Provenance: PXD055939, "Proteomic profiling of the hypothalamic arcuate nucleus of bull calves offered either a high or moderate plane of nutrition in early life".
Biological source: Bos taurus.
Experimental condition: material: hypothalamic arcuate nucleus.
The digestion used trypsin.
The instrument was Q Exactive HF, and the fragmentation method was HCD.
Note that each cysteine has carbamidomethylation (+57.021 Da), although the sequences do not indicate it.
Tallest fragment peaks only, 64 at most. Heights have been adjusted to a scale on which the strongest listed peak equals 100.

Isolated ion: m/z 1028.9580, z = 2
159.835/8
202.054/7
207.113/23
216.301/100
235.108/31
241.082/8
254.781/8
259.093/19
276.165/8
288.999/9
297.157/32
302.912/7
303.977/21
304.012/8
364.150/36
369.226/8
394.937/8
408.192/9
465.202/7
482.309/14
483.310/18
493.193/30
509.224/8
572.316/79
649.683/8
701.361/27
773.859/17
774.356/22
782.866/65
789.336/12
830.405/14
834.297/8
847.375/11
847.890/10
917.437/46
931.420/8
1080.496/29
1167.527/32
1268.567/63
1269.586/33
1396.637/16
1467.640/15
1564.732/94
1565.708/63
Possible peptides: {"YAEEPAQTSYSEEPAQTR": "secure"}
Elemental formula: C87H129N23O35 | Error: -0.3 ppm | Bonds covered: 12 of 17 | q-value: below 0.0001 | From protein: Paternally-expressed gene 3 protein (PEG3, Q6H236) | Residues: 1591-1608
Assigned peaks:
| m/z | ion |
|---|---|
| 207.113 | a2+ |
| 235.108 | b2+ |
| 241.082 | EE-H2O internal |
| 259.093 | EE internal |
| 276.165 | y2+ |
| 297.157 | PAQ internal |
| 364.150 | b3+ |
| 493.193 | b4+ |
| 572.316 | y5+ |
| 701.361 | y6+ |
| 773.859 | y14-H2O++ |
| 774.356 | y14-NH3++ |
| 782.866 | y14++ |
| 789.336 | b7+ |
| 830.405 | y7+ |
| 847.375 | y15++ |
| 917.437 | y8+ |
| 1080.496 | y9+ |
| 1167.527 | y10+ |
| 1268.567 | y11+ |
| 1396.637 | y12+ |
| 1564.732 | y14+ |